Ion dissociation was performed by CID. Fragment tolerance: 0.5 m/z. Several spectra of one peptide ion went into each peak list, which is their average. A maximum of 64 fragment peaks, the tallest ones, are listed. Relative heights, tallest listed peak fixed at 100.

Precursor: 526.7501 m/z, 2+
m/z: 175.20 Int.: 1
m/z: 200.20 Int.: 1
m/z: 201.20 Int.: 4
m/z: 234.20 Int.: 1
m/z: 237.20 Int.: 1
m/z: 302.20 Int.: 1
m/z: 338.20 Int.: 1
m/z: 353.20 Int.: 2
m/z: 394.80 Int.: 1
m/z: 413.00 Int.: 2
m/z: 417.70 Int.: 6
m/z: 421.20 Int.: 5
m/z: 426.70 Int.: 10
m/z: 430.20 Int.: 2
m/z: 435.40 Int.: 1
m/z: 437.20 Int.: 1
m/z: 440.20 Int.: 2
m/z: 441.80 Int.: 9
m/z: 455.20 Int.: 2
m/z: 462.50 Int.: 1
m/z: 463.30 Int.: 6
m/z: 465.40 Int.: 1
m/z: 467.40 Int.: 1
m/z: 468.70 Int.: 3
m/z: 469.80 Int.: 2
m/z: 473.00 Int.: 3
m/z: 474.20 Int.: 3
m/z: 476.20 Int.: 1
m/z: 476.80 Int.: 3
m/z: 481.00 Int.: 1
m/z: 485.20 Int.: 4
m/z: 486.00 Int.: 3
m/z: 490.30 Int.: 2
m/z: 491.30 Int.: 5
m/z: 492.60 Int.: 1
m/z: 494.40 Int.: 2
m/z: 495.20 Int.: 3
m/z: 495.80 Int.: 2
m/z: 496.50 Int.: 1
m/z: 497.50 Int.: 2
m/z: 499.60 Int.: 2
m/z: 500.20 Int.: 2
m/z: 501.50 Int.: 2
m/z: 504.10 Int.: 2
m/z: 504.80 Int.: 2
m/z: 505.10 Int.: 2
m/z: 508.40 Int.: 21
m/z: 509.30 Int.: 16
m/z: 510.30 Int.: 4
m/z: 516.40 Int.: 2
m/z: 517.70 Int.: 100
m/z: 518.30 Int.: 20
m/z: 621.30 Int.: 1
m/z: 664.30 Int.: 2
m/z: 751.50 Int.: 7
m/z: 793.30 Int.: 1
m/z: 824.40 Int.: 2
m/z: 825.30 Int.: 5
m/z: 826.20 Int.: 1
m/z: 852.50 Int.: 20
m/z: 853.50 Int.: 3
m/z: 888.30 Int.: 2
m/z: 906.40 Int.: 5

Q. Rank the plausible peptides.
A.
#1 AETSEM(+15.99)QLK [high]

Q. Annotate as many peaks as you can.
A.
- 751.50: y6+
- 852.50: y7+
- 426.70: y7++
- 491.30: y8++
- 201.20: b2+
- 906.40: b8+
- 500.20: b5-H2O+
- 517.70: precursor-H2O++
- 853.50: y7+ isotope

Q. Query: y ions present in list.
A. y6, y7 and y8.

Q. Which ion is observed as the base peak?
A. mz=517.70; ion=precursor-H2O++; description=the whole peptide after loss of water